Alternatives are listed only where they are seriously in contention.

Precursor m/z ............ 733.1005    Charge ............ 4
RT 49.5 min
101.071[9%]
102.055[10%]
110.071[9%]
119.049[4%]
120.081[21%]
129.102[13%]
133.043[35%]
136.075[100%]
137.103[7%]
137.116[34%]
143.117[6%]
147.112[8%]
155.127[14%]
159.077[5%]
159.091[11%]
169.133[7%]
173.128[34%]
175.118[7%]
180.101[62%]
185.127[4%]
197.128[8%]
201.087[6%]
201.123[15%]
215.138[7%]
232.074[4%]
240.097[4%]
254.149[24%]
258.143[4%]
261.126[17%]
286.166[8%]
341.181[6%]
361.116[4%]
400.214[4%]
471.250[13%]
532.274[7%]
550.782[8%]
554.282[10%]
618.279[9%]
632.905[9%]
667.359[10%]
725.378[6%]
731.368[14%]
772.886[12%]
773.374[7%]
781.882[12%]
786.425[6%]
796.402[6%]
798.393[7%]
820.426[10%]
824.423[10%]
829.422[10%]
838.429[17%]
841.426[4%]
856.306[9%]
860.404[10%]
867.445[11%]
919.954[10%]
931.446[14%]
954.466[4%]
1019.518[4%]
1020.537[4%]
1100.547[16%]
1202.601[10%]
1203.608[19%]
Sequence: FDGR[Label:13C(6)15N(4)]PTK[Label:13C(6)15N(2)]PPPNSYSLYC[Carbamidomethyl]AELM[Oxidation]ANMK[Label:13C(6)15N(2)] - 90%
Mods: a heavy SILAC label on R4, a heavy SILAC label on K7, carbamidomethylation on C17, oxidation on M21 and a heavy SILAC label on K25
Share of listed intensity explained: 47%
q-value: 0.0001
Protein: Nucleolar transcription factor 1 (UBTF, P17480)
Protein's organism: Homo sapiens
Precursor neutral mass: 2928.373 Da
Stretches of unproven order: F1-S14
Peak annotations:
ion	m/z
y1	155.13
y2	286.17
y3	400.21
y4	471.25
y5	618.28
y6	731.37
y7	860.40
y8	931.45
b14(2+)	781.88
b15(2+)	838.43
b16(2+)	919.95
y1-H2O	137.12
y5-CH4SO	554.28
y8-CH4SO	867.45
b14-H2O(2+)	772.89
b14-NH3(2+)	773.37
b15-H2O(2+)	829.42
internal C[Carbamidomethyl]AE	361.12
immonium E	102.06
immonium F	120.08
immonium C(cam)	133.04
immonium Y	136.08

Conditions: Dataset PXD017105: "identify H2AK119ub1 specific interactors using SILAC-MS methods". Species sampled: Homo sapiens. Conditions of this sample: strain: HEK293T; material: nuclear extract pull-down; extract: mononucleosome pull-down, in-gel digest; bait: H2AK119ub1 mononucleosome and unmodified H2A mononucleosome mixed. The peptides result from digestion with trypsin. Fragmentation by HCD; spectra measured on Q Exactive.